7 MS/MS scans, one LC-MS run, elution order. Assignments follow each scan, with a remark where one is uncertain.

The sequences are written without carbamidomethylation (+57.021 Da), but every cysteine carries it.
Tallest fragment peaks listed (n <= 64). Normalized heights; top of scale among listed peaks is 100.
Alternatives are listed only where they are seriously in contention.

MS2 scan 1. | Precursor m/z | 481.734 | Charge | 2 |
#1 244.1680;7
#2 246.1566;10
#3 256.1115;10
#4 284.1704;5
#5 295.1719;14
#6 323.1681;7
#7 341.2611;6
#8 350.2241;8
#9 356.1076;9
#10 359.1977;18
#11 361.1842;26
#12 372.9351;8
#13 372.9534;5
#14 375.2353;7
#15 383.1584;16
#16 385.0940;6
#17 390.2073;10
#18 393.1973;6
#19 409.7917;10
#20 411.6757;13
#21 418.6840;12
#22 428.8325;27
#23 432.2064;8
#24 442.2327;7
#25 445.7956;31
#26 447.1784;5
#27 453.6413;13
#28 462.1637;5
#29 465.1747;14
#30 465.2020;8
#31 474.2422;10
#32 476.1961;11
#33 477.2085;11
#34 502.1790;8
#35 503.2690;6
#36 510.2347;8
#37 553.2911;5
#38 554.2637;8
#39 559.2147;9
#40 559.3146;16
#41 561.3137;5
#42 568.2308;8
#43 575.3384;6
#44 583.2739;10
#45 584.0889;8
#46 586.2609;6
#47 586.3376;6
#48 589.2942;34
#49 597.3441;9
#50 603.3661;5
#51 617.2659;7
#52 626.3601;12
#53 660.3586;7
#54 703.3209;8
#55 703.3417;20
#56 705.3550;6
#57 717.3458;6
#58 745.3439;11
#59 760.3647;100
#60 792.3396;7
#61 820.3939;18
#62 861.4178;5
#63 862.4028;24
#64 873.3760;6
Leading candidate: TTGNLN[Deamidated]DAR
Chance of being right: 0.95
PTMs: deamidation on N6
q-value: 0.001
Species: Caulobacter vibrioides
Observed mass: 961.453 Da
Order taken from the database: L5-N6, A8-R9
Matched peaks:
246.1566: y2+
361.1842: y3+
589.2942: y5+
703.3417: y6+
760.3647: y7+
861.4178: y8+

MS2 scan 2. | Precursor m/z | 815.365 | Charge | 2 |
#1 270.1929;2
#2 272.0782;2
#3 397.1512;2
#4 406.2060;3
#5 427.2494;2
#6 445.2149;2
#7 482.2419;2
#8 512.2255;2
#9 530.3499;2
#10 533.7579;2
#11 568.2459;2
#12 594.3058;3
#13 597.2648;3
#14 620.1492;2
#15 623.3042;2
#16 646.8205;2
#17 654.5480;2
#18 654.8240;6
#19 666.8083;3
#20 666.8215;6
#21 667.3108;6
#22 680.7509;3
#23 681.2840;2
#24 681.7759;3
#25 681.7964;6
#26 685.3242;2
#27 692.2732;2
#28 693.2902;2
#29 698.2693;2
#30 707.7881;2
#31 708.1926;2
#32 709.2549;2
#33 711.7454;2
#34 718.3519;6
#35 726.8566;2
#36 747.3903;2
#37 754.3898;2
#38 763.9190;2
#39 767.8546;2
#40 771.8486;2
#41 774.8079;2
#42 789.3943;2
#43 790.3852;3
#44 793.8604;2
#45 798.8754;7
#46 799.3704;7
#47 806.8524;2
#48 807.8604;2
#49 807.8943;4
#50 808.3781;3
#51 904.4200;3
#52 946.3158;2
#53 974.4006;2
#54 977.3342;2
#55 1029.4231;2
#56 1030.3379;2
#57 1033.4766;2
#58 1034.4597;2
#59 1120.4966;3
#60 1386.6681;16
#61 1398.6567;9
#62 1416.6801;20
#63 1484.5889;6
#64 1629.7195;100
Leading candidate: SHGDLSEN[Deamidated]AEYHAAK
Chance of being right: 0.75
Observed mass: 1628.715 Da
Matched peaks:
397.1512: b4+
597.2648: b6+
718.3519: y6+
771.8486: y14++
789.3943: y7+
806.8524: precursor-NH3++
904.4200: y8+
1120.4966: y10+
1629.7195: precursor+

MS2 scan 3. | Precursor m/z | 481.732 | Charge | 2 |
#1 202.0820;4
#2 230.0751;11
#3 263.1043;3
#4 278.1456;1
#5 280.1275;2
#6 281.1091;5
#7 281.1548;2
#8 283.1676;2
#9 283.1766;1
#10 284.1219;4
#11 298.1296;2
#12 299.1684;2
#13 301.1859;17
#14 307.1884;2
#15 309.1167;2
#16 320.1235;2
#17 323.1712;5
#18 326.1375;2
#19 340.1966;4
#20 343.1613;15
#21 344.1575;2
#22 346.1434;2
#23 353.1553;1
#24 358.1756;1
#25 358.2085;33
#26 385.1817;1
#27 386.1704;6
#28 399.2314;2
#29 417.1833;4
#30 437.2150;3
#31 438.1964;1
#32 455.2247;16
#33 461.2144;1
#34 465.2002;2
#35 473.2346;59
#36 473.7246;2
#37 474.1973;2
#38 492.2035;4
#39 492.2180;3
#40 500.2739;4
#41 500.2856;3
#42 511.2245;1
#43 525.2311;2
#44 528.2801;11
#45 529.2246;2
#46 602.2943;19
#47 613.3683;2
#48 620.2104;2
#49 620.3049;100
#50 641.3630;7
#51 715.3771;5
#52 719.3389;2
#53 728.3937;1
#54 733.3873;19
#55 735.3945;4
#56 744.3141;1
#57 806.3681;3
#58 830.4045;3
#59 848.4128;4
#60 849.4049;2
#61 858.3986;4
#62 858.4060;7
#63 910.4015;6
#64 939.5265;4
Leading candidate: NDIFN[Deamidated]GPGK
Chance of being right: 0.99
PTMs: deamidation on N5
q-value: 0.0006
Species: Caulobacter vibrioides
Observed mass: 961.449 Da
Order taken from the database: P7-K9
Matched peaks:
202.0820: a2+
230.0751: b2+
263.1043: internal FN[Deamidated]
283.1766: y3-H2O+
301.1859: y3+
320.1235: internal FN[Deamidated]G
326.1375: b3-NH3+
340.1966: y4-H2O+
343.1613: b3+
358.2085: y4+
473.2346: y5+
620.3049: y6+
733.3873: y7+
830.4045: y8-H2O+
848.4128: y8+

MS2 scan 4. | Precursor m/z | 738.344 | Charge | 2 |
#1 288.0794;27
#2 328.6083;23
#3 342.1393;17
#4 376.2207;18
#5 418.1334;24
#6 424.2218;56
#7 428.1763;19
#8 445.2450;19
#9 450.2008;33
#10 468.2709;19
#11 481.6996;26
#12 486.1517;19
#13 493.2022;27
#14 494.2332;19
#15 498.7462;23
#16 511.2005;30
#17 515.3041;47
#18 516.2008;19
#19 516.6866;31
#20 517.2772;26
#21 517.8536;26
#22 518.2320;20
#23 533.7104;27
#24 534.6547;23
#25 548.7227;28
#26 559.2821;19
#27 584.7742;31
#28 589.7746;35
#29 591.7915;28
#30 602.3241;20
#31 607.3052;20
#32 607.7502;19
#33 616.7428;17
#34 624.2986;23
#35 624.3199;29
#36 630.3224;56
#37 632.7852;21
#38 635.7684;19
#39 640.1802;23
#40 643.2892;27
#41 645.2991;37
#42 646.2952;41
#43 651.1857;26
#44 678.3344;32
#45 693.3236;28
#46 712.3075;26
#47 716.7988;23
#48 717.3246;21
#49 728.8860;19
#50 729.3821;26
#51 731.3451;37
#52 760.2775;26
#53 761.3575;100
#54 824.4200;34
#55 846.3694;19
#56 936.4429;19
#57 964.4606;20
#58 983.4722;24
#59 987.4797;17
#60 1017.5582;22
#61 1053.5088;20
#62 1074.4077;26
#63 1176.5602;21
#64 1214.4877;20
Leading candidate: unknown
Observed mass: 1474.673 Da

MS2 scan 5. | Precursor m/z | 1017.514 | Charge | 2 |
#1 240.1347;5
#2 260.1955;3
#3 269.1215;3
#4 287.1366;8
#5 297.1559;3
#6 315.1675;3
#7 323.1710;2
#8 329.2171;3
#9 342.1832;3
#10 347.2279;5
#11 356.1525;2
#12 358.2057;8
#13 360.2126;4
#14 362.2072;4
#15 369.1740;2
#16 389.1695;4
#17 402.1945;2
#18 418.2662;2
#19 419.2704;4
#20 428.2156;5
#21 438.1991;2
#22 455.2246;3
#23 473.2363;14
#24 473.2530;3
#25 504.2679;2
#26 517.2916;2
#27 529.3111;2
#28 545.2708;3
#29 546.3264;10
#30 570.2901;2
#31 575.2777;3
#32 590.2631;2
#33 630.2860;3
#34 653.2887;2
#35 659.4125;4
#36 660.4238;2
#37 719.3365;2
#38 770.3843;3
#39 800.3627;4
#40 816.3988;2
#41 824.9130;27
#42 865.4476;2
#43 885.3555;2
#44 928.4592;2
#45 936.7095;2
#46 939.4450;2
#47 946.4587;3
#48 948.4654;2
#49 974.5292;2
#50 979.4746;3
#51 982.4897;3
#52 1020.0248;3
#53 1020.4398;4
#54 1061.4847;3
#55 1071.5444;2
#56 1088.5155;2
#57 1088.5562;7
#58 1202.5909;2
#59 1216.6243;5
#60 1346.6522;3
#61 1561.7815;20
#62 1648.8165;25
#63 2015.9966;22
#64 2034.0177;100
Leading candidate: ASQVSPTFQN[Deamidated]GEQIQASLK
Chance of being right: 0.75
Other possibilities: ASQVSPTFQNGEQ[Deamidated]IQASLK (0.20)
These differ only in where the modification sits.
Species: Caulobacter vibrioides
Observed mass: 2033.013 Da
Matched peaks under the best match:
260.1955: y2+
269.1215: b3-H2O+
287.1366: b3+
297.1559: internal SQV-H2O
315.1675: internal SQV
329.2171: y3-H2O+
347.2279: y3+
369.1740: b4-NH3+
418.2662: y4+
428.2156: internal GEQI
455.2246: b5-H2O+
473.2363: b5+
546.3264: y5+
570.2901: b6+
659.4125: y6+
816.3988: y15-NH3++
824.9130: y15++
865.4476: y16-H2O++
928.4592: b9-H2O+
946.4587: b9+
1061.4847: b10+
1071.5444: y10-NH3+
1088.5562: y10+
1216.6243: y11+
1346.6522: y12-NH3+
1561.7815: y14+
1648.8165: y15+
2034.0177: precursor+

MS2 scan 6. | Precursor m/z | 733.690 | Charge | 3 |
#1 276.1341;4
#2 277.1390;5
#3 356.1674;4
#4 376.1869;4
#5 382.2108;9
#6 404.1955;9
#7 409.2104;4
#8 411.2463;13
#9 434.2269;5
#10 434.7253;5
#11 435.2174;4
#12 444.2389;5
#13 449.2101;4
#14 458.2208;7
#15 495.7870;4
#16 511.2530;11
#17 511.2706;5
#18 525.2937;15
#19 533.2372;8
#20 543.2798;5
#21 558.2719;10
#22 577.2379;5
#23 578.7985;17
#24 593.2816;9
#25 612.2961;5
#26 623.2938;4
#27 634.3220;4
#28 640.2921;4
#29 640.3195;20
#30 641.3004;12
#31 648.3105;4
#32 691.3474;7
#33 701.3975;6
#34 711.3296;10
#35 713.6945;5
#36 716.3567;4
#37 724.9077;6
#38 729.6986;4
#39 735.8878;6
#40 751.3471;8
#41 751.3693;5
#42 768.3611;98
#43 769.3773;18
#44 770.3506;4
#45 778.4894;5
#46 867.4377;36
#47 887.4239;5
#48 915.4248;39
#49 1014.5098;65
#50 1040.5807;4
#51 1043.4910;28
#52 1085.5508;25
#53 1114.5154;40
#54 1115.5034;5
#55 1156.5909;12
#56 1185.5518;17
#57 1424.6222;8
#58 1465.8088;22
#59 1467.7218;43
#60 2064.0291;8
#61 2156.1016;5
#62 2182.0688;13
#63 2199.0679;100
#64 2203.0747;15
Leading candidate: QS[Dehydrated]ALEEAGFQAAFVQDNHVR
Chance of being right: 0.35
Other possibilities: QSALEE[Dehydrated]AGFQAAFVQDNHVR (0.25); QSALE[Dehydrated]EAGFQAAFVQDNHVR (0.20)
These differ only in where the modification sits.
Species: Caulobacter vibrioides
Observed mass: 2198.048 Da
Matched peaks under the best match:
276.1341: internal FQ
382.2108: b4+
404.1955: internal AGFQ
411.2463: y3+
434.2269: y7++
434.7253: y7++ isotope
511.2530: b5+
525.2937: y4+
543.2798: y9++
578.7985: y10++
623.2938: y5-NH3+
634.3220: y11-NH3++
640.2921: b6+
640.3195: y5+
711.3296: b7+
716.3567: y12++
751.3471: y6-NH3+
768.3611: b8+
867.4377: y7+
887.4239: a9+
915.4248: b9+
1014.5098: y8+
1043.4910: b10+
1085.5508: y9+
1114.5154: b11+
1156.5909: y10+
1185.5518: b12+
2199.0679: precursor+

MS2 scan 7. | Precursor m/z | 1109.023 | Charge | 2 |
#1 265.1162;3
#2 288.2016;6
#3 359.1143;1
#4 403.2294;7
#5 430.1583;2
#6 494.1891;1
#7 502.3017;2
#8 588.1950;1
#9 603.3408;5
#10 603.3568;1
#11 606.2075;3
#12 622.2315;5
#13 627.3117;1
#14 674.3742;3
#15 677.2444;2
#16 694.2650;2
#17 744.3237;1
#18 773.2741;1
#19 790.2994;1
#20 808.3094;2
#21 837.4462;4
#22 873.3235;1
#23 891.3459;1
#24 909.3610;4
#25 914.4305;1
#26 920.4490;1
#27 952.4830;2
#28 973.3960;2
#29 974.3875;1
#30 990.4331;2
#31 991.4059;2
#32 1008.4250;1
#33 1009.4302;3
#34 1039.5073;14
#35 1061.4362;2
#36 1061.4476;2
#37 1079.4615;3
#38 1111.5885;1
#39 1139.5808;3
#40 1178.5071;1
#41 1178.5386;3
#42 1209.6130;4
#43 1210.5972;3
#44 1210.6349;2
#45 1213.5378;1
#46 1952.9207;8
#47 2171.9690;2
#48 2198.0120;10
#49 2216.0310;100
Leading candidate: TYN[Deamidated]NEANTVAVSDYATVDLR
Chance of being right: 0.65
Other possibilities: TYNN[Deamidated]EANTVAVSDYATVDLR (0.35)
These differ only in where the modification sits.
Species: Caulobacter vibrioides
Observed mass: 2216.031 Da
Matched peaks under the best match:
265.1162: b2+
288.2016: y2+
403.2294: y3+
430.1583: internal N[Deamidated]NEA
494.1891: b4+
502.3017: y4+
603.3408: y5+
606.2075: b5-NH3+
674.3742: y6+
677.2444: b6-NH3+
694.2650: b6+
790.2994: b7-H2O+
808.3094: b7+
837.4462: y7+
891.3459: b8-H2O+
909.3610: b8+
952.4830: y8+
990.4331: b9-H2O+
991.4059: b9-NH3+
1008.4250: b9+
1039.5073: y9+
1061.4476: b10-H2O+
1079.4615: b10+
1178.5386: b11+
1209.6130: y11+
1952.9207: y18+

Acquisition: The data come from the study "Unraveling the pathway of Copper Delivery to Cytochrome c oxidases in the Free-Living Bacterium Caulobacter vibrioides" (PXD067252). Origin (species): Caulobacter vibrioides NA1000. Sample details: strain: NA1000; material: whole cells. The digesting enzyme was trypsin. Instrument used: timsTOF Pro.